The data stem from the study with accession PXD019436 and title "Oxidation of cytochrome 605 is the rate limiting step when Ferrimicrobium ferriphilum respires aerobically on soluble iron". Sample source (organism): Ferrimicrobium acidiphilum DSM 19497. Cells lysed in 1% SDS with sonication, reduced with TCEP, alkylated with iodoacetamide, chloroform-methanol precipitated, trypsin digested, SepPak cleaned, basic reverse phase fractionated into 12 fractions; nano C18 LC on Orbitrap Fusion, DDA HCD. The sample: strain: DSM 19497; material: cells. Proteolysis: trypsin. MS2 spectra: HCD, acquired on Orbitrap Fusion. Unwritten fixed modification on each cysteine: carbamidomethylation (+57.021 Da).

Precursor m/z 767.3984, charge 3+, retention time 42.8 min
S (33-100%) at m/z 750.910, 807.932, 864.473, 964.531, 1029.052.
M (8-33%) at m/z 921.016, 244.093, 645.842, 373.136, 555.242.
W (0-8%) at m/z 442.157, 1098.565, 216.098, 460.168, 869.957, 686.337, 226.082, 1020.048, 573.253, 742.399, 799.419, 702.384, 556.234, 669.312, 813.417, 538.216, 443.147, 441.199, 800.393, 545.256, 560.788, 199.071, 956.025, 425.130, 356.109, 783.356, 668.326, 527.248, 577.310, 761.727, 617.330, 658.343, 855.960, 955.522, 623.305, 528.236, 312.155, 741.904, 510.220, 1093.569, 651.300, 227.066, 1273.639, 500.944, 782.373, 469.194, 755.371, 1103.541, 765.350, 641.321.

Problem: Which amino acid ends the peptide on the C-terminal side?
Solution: Arginine, symbol R.

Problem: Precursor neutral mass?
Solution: Evaluating 3 × (m/z − 1.00728) gives 2299.173 Da.

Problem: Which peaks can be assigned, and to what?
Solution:
- 577.310: y5+
- 560.788: y9++
- 617.330: y10++
- 645.842: y11++
- 702.384: y12++
- 750.910: y13++
- 807.932: y14++
- 864.473: y15++
- 921.016: y16++
- 964.531: y17++
- 1029.052: y18++
- 1093.569: y19++
- 244.093: b2+
- 373.136: b3+
- 460.168: b4+
- 573.253: b5+
- 686.337: b6+
- 1103.541: y9-NH3+
- 1273.639: y11-NH3+
- 741.904: y13-H2O++
- 742.399: y13-NH3++
- 799.419: y14-NH3++
- 855.960: y15-NH3++
- 955.522: y17-H2O++
- 956.025: y17-NH3++
- 1020.048: y18-H2O++
- 226.082: b2-H2O+
- 227.066: b2-NH3+
- 356.109: b3-NH3+
- 442.157: b4-H2O+
- 555.242: b5-H2O+
- 668.326: b6-H2O+
- 669.312: b6-NH3+
- 782.373: b7-H2O+
- 783.356: b7-NH3+
- 216.098: a2+
- 545.256: a5+
- 658.343: a6+
- 761.727: parent-NH3+++

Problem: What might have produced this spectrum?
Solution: NEQ[Deamidated]SLLNPIGINCIRPFGTR [very strong, 99%]

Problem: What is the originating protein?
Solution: Phage tail sheath protein (FEAC_28460, A0A0D8FR14), residues 378 to 397.

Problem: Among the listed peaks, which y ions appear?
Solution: y5, y9, y10, y11, y12, y13, y14, y15, y16, y17, y18 and y19.

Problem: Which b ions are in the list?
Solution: b2, b3, b4, b5 and b6.